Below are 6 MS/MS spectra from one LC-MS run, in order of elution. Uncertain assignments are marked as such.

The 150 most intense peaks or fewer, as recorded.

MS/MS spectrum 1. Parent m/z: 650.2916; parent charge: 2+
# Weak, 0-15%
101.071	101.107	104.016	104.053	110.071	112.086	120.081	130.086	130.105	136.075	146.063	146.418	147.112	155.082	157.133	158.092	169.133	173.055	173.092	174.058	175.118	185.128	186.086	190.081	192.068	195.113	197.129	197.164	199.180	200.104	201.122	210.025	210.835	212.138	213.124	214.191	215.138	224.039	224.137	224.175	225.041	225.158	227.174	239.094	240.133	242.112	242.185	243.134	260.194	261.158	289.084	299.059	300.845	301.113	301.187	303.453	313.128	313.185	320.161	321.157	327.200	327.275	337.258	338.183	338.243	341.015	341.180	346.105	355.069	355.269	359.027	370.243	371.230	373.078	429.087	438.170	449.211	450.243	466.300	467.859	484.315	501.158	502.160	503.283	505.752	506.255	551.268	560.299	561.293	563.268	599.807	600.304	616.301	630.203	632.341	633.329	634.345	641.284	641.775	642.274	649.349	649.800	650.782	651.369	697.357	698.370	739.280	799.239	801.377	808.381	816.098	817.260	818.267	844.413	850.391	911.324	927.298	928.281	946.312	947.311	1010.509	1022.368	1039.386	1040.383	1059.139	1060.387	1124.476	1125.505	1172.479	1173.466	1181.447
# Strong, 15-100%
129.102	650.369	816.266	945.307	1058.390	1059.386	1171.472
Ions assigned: no assignments
Call: no confident match

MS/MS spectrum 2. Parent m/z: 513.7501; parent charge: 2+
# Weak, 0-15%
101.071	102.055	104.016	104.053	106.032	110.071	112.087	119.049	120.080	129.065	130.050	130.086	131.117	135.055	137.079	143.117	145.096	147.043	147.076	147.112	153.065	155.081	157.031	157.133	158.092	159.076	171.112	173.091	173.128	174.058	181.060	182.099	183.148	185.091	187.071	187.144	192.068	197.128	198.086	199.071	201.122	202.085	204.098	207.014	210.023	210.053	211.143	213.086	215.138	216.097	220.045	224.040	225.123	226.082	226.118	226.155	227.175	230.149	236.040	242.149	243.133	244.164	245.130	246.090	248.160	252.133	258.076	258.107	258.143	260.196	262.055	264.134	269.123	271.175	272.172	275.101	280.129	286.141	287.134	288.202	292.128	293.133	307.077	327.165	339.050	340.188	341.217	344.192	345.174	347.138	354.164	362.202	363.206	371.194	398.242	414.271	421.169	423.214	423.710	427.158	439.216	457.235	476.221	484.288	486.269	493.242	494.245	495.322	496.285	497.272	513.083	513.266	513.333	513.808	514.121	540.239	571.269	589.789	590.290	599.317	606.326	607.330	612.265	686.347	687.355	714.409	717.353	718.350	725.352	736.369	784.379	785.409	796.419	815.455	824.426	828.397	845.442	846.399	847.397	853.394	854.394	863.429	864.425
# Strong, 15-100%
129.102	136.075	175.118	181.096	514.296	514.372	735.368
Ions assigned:
y1	147.11
y4	362.20
y6	606.33
y7	735.37
y9	863.43
b3	292.13
b4	421.17
y1-H2O	129.10
y1-NH3	130.09
y2-NH3	201.12
y4-H2O	344.19
y4-NH3	345.17
y7-H2O	717.35
y9-NH3	846.40
y9-H2O++	423.21
a3	264.13
int GSA-H2O	198.09
int GSA	216.10
int GAE	258.11
int IGS	258.14
immonium E	102.06
immonium M	104.05
immonium Y	136.08
immonium Y isotope	137.08
b3 isotope	293.13
y4 isotope	363.21
y6 isotope	607.33
y7-H2O isotope	718.35
y7 isotope	736.37
y9-NH3 isotope	847.40
y9 isotope	864.43
Call: YGAEMIGSAK
Assignment confidence: leaning
Also possible: none

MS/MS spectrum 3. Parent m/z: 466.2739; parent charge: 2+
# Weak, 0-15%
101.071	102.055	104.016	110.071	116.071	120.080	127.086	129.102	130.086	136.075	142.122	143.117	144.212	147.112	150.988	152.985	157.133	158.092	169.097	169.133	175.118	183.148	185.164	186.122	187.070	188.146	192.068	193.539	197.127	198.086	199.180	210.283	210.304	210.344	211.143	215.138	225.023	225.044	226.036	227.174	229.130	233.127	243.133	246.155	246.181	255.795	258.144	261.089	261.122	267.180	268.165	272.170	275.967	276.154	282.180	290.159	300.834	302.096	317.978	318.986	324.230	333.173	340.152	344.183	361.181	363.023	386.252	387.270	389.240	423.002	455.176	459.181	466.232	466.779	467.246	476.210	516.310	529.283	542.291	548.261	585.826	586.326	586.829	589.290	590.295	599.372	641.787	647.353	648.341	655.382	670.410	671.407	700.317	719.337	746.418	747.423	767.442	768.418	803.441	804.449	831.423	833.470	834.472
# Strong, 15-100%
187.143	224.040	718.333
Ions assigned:
y1	175.12
y3	387.27
y4	516.31
y5	647.35
y6	746.42
y7	803.44
b2	186.12
y1-NH3	158.09
b2-NH3	169.10
b3-H2O	267.18
b3-NH3	268.17
immonium E	102.06
y6 isotope	747.42
y7 isotope	804.45
Call: KGVMELVR
Assignment confidence: fairly confident
Also possible: none
Likely also present: TLELDDAR/2 at m/z 466.74, with b2 215.14, y2 246.16, b3 344.18, y3 361.18, y4 476.21, y5 589.29, y6 718.33, y7 831.42

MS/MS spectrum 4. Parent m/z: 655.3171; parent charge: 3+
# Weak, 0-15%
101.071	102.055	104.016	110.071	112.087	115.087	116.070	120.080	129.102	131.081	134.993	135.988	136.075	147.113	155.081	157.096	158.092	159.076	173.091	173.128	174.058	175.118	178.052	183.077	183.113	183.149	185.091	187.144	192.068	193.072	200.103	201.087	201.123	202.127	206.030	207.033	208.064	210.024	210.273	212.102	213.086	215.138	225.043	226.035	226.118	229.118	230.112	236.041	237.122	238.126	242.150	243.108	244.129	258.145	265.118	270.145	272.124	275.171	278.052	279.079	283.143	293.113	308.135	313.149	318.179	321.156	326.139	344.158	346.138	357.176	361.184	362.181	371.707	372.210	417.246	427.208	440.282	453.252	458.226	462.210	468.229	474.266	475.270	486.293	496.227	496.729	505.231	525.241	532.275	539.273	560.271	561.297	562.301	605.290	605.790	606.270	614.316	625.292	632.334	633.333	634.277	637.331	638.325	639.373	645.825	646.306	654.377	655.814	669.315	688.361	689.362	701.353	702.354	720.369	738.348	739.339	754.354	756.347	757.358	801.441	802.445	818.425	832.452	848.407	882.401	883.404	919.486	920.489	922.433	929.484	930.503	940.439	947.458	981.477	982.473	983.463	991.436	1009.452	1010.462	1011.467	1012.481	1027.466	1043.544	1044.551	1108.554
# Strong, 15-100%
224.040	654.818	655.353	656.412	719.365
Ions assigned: no assignments
Call: unknown

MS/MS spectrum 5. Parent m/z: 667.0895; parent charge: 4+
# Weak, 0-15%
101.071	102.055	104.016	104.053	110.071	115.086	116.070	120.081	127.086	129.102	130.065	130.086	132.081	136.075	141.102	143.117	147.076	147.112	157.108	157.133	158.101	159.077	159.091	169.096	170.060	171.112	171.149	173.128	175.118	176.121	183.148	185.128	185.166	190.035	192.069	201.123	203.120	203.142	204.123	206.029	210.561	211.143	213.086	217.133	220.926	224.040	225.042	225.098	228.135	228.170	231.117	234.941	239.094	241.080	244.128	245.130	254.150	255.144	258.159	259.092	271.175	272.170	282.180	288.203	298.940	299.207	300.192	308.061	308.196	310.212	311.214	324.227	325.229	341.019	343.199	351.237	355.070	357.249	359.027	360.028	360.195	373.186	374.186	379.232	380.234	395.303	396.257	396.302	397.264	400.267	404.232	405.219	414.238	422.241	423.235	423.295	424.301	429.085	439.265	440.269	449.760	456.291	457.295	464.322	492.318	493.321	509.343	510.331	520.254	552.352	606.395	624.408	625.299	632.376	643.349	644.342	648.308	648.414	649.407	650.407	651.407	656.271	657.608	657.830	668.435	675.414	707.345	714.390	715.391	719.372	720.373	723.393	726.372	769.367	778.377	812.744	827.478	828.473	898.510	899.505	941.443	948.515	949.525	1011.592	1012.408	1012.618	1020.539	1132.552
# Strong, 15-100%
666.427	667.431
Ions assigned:
y1	175.12
y2	272.17
y3	400.27
y5	643.35
y6	714.39
y7	827.48
y7++	414.24
y8	898.51
y8++	449.76
y9	1011.59
y19+++	726.37
b2	231.12
y1-H2O	157.11
y2-NH3	255.14
a2	203.12
immonium Q	101.07
immonium E	102.06
immonium M	104.05
y1 isotope	176.12
a2 isotope	204.12
y6 isotope	715.39
y8 isotope	899.51
Call: MVEEEQQRPDPDSLLALANEKPR
Assignment confidence: fairly confident
Also possible: none

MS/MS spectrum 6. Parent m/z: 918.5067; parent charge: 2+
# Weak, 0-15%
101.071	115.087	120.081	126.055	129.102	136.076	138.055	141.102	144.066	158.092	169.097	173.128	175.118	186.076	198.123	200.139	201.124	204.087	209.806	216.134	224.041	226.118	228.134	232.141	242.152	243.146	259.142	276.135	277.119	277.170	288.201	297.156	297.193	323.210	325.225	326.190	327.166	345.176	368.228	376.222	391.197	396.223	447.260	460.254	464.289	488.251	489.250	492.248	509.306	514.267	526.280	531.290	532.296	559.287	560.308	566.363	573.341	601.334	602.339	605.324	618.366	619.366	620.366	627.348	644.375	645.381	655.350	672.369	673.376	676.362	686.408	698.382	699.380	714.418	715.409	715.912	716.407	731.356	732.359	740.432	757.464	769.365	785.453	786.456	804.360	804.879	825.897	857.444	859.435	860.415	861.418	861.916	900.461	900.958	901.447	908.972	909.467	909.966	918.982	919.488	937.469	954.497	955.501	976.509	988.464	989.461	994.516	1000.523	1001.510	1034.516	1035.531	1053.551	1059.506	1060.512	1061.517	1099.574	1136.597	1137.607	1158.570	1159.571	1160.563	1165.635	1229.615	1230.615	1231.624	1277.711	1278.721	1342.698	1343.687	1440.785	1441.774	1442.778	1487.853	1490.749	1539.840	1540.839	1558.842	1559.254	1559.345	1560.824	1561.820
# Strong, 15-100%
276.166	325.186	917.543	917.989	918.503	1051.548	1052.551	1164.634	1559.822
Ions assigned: no assignments
Call: no reliable match

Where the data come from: Digestion was done with trypsin. The measurements were made on Q Exactive HF.